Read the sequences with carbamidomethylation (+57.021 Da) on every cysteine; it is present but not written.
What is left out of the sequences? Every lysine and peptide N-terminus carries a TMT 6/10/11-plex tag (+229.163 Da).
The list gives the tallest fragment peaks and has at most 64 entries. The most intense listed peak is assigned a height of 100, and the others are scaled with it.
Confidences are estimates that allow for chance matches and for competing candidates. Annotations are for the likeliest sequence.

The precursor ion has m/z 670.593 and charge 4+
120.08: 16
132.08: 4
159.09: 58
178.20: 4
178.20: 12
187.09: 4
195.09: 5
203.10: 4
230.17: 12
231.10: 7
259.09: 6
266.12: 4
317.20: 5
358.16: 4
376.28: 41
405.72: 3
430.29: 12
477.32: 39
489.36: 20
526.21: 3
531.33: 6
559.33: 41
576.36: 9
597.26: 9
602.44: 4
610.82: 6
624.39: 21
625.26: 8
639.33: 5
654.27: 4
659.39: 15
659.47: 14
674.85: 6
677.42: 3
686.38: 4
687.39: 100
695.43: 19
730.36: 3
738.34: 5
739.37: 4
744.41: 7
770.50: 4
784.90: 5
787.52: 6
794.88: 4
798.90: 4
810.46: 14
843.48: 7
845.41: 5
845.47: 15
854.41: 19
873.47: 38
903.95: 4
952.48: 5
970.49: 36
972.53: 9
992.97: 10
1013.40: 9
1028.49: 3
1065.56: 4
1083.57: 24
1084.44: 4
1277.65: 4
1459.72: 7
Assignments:
mz,ion
687.39,b4
159.09,imm(W)
376.28,y1
559.33,b3
477.32,y2
873.47,b5
970.49,y6
1083.57,y7
624.39,y3
854.41,y13^2
695.43,y4
120.08,imm(F)
659.39,a4
845.47,a5
810.46,y5
430.29,b2
230.17,cleaved tag
992.97,b15^2
972.53,b6
231.10,int(TE)
1459.72,b11
674.85,y10^2
259.09,int(EE)
531.33,a3
610.82,y8^2
952.48,y6-H2O
845.41,y13-H2O^2
195.09,int(GH)
639.33,y9^2
317.20,b1
266.12,int(AGH)
739.37,y11^2
798.90,b12^2
203.10,int(TE-CO)
1277.65,y9
903.95,y14^2
1065.56,y7-H2O
794.88,y12-H2O^2
677.42,y4-H2O
730.36,y11-H2O^2
1028.49,b16^2
526.21,int(HLCD)
Proposed peptides:
  SLEQWVTEEAGHLCDAFTK | 99%
PTMs: only the fixed ones
Monoisotopic mass: 2678.3416 Da
Bonds covered: 17 of 18
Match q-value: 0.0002
Species: Mus musculus
Residues the ladder does not order: T7-E8

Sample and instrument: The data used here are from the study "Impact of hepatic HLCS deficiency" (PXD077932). Sample source (organism): Mus musculus. Conditions of this sample: run type: fraction series; material: liver; genotype: Hlcs floxed; time: 24 h fasted; tmt mix: eGFP-injected control and iCre-injected Hlcs liver knockout; fraction: 6. enzyme=trypsin. Instrument: Orbitrap Fusion Lumos, HCD.